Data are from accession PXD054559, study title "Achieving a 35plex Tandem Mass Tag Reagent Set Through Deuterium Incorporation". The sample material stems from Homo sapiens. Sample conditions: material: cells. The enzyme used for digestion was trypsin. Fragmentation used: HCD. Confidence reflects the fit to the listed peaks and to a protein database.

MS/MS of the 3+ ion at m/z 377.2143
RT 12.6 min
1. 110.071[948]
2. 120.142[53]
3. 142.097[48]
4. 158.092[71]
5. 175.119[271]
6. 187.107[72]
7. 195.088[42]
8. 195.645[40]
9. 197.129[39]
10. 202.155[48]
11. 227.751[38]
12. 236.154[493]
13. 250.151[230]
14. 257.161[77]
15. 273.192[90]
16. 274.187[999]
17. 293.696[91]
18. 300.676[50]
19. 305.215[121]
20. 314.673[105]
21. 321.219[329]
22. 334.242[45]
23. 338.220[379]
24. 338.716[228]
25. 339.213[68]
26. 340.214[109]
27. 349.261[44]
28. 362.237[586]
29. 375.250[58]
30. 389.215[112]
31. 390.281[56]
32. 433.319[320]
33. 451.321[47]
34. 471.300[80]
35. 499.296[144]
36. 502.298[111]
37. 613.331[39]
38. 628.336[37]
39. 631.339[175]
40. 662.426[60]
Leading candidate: (+304.21)-GHELDVR 99%
Formula: C42[13C]7H81N13[15N]2O15 | Calculated monoisotopic mass: 1128.6212 Da | Error: -0.1 ppm | Share of listed intensity explained: 60% | Protein match: Phospholipase A-2-activating protein (PLAA, Q9Y263) | Residues: 16-22 | Observed mass: 1128.621 Da | Order not fixed by the main ion series: none
Peak assignments: y1 = 175.12, y2 = 274.19, y3 = 389.22, y4 = 502.30, y5 = 631.34, b1 = 362.24, b2 = 499.30, b2++ = 250.15, b3 = 628.34, b3++ = 314.67, y1-NH3 = 158.09, y2-NH3 = 257.16, y5-H2O = 613.33, a1 = 334.24, a2 = 471.30, imm(H) = 110.07, tag ion = 305.22